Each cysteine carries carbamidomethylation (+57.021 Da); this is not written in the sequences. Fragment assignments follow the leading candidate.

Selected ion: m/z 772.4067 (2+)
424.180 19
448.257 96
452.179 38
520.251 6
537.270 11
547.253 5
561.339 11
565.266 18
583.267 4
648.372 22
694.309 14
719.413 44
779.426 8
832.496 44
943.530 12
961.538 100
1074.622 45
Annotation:
y4 448.257
y5 561.339
y6 648.372
y7 719.413
y8 832.496
y9 961.538
y10 1074.622
y9-H2O 943.530
b4-H2O 452.179
b5-H2O 565.266
b6-H2O 694.309
Candidate peptides: {"EPNEIEIASLPGFK": "99%"}
Molecular formula: C70H110N16O23
Theoretical neutral mass: 1542.7930 Da
Precursor error: +3.8 ppm
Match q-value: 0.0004
Precursor neutral mass: 1542.799 Da
Order taken from the database: E1-E4, P11-K14

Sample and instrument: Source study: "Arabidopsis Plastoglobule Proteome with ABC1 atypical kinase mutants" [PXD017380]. Species: Arabidopsis thaliana. Recorded for this sample: strain: Col-0; time: 2.5 weeks growth; medium: soil, 16 hour photoperiod. Protease used: trypsin. Instrument = Q Exactive.